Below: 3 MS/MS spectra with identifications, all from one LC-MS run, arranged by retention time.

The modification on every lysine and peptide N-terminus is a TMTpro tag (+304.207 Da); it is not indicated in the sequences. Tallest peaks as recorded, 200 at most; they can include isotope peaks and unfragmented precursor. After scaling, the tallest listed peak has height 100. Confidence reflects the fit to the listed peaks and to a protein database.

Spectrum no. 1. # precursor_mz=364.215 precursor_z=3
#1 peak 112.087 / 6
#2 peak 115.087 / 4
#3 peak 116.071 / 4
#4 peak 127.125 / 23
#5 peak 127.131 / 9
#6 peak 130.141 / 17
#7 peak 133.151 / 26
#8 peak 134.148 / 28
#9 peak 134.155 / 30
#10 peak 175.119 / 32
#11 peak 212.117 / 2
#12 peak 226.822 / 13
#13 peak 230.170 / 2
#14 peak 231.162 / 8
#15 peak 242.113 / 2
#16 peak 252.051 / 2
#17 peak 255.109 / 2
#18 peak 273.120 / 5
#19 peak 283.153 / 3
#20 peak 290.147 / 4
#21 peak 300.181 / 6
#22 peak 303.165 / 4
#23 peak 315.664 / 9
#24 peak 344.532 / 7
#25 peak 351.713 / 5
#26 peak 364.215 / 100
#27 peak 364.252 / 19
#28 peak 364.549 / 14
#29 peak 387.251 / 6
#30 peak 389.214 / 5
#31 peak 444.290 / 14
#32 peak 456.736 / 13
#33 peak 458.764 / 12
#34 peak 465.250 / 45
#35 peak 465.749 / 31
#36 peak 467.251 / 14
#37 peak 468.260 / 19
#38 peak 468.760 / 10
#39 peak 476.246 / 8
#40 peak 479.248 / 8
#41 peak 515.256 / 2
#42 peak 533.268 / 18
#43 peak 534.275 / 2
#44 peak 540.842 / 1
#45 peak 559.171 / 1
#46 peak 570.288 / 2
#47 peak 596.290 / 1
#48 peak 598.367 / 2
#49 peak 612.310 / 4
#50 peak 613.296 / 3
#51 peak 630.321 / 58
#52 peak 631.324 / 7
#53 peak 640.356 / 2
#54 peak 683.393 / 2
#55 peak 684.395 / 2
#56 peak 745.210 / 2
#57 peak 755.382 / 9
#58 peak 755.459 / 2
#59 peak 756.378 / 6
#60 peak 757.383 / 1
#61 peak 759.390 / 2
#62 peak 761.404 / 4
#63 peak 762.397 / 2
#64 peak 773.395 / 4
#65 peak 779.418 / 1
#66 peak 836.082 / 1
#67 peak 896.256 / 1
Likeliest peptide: RPGSVDR - 99%
PTMs: only the fixed ones
Residues the ladder does not order: none
Peak assignments: 175.119: y1 +R, 290.147: y2 +D, 389.214: y3 +V, 476.246: y4 +S, 533.268: y5 +G, 630.321: y6 +P, 315.664: y6^2, 231.162: b1^2 +R, 351.713: b4^2 +PGS, 458.764: b6^2 +VD, 273.120: y2-NH3, 515.256: y5-H2O, 612.310: y6-H2O, 613.296: y6-NH3, 598.367: b3-NH3, 364.215: precursor^3, 242.113: int. PGS, 112.087: imm R-NH3, 127.125: reporter ion, 127.131: reporter ion, 130.141: reporter ion, 133.151: reporter ion, 134.148: reporter ion, 134.155: reporter ion, 364.549: precursor^3 isotope, 534.275: y5 isotope, 631.324: y6 isotope

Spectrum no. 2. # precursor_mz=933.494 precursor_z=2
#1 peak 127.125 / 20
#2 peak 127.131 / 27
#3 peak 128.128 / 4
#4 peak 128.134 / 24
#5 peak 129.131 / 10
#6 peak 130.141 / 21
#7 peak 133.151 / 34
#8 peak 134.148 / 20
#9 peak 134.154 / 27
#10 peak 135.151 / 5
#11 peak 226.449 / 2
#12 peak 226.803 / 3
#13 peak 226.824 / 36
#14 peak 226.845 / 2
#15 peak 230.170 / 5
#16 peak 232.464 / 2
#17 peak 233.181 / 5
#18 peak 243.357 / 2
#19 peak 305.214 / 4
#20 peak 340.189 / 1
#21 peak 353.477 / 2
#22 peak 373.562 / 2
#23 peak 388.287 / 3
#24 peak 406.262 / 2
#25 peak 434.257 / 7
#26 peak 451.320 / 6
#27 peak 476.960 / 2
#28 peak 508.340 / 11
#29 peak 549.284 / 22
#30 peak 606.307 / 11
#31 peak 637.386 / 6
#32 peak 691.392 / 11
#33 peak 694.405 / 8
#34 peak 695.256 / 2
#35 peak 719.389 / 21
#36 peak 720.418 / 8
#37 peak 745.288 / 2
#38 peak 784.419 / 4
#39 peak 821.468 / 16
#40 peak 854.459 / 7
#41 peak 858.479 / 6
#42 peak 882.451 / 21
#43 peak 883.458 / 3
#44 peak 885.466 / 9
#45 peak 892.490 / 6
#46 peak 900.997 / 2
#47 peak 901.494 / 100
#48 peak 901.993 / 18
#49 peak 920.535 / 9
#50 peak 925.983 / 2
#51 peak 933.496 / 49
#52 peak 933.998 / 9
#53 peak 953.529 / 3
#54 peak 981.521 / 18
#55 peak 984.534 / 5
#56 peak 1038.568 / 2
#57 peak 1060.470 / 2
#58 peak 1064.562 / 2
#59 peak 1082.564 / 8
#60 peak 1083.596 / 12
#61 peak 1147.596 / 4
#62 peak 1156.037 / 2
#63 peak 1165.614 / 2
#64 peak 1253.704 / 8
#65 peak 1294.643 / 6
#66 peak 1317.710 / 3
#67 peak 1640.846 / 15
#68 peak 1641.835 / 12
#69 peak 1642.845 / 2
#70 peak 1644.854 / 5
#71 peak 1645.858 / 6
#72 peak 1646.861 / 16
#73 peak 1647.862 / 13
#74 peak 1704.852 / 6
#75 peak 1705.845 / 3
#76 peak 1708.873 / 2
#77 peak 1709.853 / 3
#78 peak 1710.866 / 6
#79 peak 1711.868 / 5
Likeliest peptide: EDGIYVTM[Oxidation]EGK - 99%
PTMs: oxidation on M8
Residues the ladder does not order: none
Peak assignments: 451.320: y1 +K, 508.340: y2 +G, 637.386: y3 +E, 784.419: y4 +M[Oxidation], 885.466: y5 +T, 984.534: y6 +V, 1147.596: y7 +Y, 1317.710: y9 +GI, 434.257: b1 +E, 549.284: b2 +D, 606.307: b3 +G, 719.389: b4 +I, 882.451: b5 +Y, 981.521: b6 +V, 1082.564: b7 +T, 720.418: y4-CH4SO, 821.468: y5-CH4SO, 920.535: y6-CH4SO, 1083.596: y7-CH4SO, 1253.704: y9-CH4SO, 1064.562: b7-H2O, 1294.643: b9-CH4SO, 406.262: a1, 691.392: a4, 854.459: a5, 953.529: a6, 901.494: precursor-CH4SO^2, 933.496: precursor^2, 305.214: whole tag, 127.125: reporter ion, 127.131: reporter ion, 128.128: reporter ion, 128.134: reporter ion, 129.131: reporter ion, 130.141: reporter ion, 133.151: reporter ion, 134.148: reporter ion, 134.154: reporter ion, 135.151: reporter ion, 883.458: b5 isotope, 901.993: precursor-CH4SO^2 isotope, 933.998: precursor^2 isotope

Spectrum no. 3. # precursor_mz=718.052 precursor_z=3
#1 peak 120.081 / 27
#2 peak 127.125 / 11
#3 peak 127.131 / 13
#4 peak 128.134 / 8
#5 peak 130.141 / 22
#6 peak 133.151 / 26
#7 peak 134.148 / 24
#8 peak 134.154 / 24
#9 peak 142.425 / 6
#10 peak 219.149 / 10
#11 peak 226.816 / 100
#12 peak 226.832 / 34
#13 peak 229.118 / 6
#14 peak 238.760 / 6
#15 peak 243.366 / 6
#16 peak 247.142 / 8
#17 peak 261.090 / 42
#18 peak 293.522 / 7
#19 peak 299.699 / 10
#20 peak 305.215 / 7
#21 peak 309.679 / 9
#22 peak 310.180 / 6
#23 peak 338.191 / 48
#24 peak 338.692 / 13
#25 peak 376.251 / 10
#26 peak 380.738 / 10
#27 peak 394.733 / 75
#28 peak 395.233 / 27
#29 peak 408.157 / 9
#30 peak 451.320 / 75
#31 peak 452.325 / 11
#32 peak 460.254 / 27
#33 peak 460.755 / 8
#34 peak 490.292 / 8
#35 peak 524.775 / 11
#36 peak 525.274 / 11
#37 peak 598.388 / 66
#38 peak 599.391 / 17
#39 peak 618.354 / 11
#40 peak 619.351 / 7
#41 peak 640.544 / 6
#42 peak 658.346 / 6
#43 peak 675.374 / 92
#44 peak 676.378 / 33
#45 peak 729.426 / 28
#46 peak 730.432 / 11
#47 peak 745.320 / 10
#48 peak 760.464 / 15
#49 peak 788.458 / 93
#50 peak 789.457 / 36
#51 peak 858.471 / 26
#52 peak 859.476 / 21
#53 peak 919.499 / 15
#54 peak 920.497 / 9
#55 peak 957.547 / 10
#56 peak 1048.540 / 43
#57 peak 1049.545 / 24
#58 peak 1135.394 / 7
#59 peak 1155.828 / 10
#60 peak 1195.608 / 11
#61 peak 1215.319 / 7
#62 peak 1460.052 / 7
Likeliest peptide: ANQGIMEFVEMFK - 99%
PTMs: only the fixed ones
Residues the ladder does not order: none
Peak assignments: 451.320: y1 +K, 598.388: y2 +F, 299.699: y2^2, 729.426: y3 +M, 858.471: y4 +E, 957.547: y5 +V, 376.251: b1 +A, 490.292: b2 +N, 618.354: b3 +Q, 675.374: b4 +G, 788.458: b5 +I, 919.499: b6 +M, 1048.540: b7 +E, 1195.608: b8 +F, 658.346: b4-NH3, 760.464: a5, 219.149: int. FV-CO, 229.118: int. VE, 247.142: int. FV, 261.090: int. ME, 408.157: int. MEF, 120.081: imm F, 305.215: whole tag, 127.125: reporter ion, 127.131: reporter ion, 128.134: reporter ion, 130.141: reporter ion, 133.151: reporter ion, 134.148: reporter ion, 134.154: reporter ion, 452.325: y1 isotope, 599.391: y2 isotope, 676.378: b4 isotope, 730.432: y3 isotope, 789.457: b5 isotope, 859.476: y4 isotope, 920.497: b6 isotope, 1049.545: b7 isotope

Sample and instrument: Digest: trypsin. Measured on Orbitrap Fusion Lumos.